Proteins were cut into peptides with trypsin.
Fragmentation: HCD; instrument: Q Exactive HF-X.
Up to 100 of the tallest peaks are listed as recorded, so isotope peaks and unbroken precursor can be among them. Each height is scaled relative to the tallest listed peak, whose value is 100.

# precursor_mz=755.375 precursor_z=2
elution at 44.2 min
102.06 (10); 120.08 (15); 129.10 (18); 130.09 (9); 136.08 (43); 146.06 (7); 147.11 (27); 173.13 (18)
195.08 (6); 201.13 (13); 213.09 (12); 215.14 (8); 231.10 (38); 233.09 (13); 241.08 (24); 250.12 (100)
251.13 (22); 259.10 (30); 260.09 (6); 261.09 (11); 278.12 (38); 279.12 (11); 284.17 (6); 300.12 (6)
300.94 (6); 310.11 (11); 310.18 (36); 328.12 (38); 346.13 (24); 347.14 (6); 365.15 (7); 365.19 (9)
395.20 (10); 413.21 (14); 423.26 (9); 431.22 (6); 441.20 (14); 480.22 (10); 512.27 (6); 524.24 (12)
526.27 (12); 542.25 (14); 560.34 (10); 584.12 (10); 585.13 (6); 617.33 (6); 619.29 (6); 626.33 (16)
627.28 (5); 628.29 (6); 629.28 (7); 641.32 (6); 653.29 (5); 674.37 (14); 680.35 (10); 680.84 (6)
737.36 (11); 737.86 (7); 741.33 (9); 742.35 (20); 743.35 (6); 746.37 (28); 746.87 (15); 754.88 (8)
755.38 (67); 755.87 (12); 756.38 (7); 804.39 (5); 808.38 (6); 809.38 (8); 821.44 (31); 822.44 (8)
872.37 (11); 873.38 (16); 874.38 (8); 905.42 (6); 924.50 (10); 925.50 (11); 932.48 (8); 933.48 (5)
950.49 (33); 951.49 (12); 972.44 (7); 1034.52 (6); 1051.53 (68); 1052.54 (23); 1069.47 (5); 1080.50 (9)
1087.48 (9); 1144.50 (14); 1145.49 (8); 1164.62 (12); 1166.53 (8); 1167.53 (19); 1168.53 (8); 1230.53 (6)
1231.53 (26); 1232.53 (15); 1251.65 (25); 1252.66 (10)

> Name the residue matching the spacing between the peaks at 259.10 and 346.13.
Taking the difference yields 87.03, in agreement with serine (S), residue mass 87.03.

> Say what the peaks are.
102.06  a(1)
120.08  immonium F
129.10  y(1)-H2O
130.09  y(1)-NH3
136.08  immonium Y
147.11  y(1)
173.13  SL-CO internal
201.13  SL internal
215.14  LT internal
231.10  a(2)
241.08  b(2)-H2O
259.10  b(2)
310.18  y(2)
328.12  b(3)-H2O
346.13  b(3)
431.22  ESLT internal
441.20  b(4)-H2O
512.27  FNHI internal
526.27  y(8)++
542.25  b(5)-H2O
617.33  y(10)-H2O++
626.33  y(10)++
674.37  y(5)
746.37  prec-H2O++
746.87  prec-H2O++ isotope
755.38  prec++
821.44  y(6)
822.44  y(6) isotope
932.48  y(7)-H2O
933.48  y(7)-H2O isotope
950.49  y(7)
951.49  y(7) isotope
1034.52  y(8)-NH3
1051.53  y(8)
1052.54  y(8) isotope
1069.47  b(9)-H2O
1087.48  b(9)
1164.62  y(9)
1251.65  y(10)
1252.66  y(10) isotope

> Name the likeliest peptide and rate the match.
EESLTEFNHIYK
Match confidence: 0.99
Could also be: -
Probably mixed in: NYSGDVMNFDM[Oxidation]AK, charge 2, m/z 754.32; its peaks: b(2) 278.12, y(3) 365.19, y(4) 480.22, y(5) 627.28, y(6) 741.33, y(7) 872.37, y(11) 1230.53